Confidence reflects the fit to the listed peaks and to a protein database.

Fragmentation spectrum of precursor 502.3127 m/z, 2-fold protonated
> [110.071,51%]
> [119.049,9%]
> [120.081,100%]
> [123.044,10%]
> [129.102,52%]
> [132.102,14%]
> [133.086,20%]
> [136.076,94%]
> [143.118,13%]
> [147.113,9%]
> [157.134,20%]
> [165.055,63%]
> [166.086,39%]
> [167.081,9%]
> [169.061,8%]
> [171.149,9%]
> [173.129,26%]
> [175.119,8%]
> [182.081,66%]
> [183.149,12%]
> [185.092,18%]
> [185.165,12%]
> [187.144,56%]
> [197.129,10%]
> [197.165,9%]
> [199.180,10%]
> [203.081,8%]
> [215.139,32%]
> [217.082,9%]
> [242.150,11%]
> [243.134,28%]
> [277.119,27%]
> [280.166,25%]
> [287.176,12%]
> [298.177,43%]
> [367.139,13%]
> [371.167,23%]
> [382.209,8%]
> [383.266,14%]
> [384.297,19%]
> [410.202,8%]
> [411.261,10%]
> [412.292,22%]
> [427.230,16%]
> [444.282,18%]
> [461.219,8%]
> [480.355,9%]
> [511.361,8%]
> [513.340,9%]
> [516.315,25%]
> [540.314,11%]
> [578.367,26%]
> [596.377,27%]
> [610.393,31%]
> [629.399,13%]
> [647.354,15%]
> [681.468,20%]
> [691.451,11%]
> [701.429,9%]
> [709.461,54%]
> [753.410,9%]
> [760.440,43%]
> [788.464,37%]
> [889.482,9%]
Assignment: KLAVPSLIY
Confidence: firm, 99%
PTMs: none; Theoretical neutral mass: 1002.6114 Da; Error: -0.5 ppm; Share of listed intensity explained: 29%; From protein: UDP-galactose translocator (SLC35A2, P78381); Protein positions: 114-122; Measured neutral mass: 1002.611 Da; Order taken from the database: K1-V4, P5-S6
Explained peaks: 136.076 (imm Y), 182.081 (y1), 709.461 (b7), 298.177 (internal PSL), 596.377 (b6), 578.367 (b6-H2O), 280.166 (internal PSL-H2O), 412.292 (b4), 681.468 (a7), 384.297 (a4), 691.451 (b7-H2O), 411.261 (internal PSLI)

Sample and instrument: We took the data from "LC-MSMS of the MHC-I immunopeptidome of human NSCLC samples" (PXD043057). Species of origin: Homo sapiens. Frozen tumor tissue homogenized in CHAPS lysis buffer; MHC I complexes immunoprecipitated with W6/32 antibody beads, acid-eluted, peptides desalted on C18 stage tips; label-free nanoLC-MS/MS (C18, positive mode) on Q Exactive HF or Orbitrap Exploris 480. The sample: material: lung tumor tissue; clinical group: non-small cell lung carcinoma; extract: MHC class I immunoprecipitation (W6/32), eluted peptides. Data were acquired on peptides that had not been treated with a protease.